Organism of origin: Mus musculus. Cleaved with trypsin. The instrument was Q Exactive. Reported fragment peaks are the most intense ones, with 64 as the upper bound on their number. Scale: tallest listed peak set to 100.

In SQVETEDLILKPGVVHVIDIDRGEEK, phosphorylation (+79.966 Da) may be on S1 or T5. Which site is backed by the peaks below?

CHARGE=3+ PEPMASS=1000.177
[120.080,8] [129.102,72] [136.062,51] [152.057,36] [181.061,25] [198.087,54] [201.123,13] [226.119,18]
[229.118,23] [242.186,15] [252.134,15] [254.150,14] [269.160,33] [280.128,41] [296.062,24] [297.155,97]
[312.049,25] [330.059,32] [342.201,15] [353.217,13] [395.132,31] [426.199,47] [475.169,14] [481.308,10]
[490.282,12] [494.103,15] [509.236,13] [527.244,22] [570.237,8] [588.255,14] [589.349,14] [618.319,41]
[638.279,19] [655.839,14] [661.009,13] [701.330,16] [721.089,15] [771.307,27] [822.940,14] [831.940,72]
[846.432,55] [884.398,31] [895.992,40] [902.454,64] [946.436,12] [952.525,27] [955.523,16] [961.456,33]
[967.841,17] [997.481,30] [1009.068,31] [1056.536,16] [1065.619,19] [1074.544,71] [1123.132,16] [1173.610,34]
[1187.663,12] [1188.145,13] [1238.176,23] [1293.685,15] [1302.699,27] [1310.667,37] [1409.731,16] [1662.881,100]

The ion evidence from b2+ at 296.062, b3+ at 395.132 and y23++ at 1302.699 matches a modified S1 and not a modification on T5. The modified residue is S1: S[+79.9663]QVETEDLILKPGVVHVIDIDRGEEK.

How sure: 0.99
Fragment annotation:
y1-H2O+	129.102
b2-H3PO4+	198.087
int VE-CO	201.123
int VE	229.118
int LK	242.186
int PGV	254.150
b2+	296.062
b3-H3PO4+	297.155
int DLI	342.201
int PGVV	353.217
b3+	395.132
b4-H3PO4+	426.199
int ETED	475.169
b5-H3PO4+	527.244
int PGVVHV	589.349
y5+	618.319
y11++	655.839
b7-H3PO4+	771.307
y15-H2O++	822.940
y15++	831.940
y7+	846.432
b8-H3PO4+	884.398
y16++	895.992
y17++	952.525
y8+	961.456
b9-H3PO4+	997.481
y18++	1009.068
y9-H2O+	1056.536
y19++	1065.619
y9+	1074.544
y20++	1123.132
y10+	1173.610
y21++	1187.663
y22++	1238.176
y23-H2O++	1293.685
y23++	1302.699
y11+	1310.667
y12+	1409.731
y15+	1662.881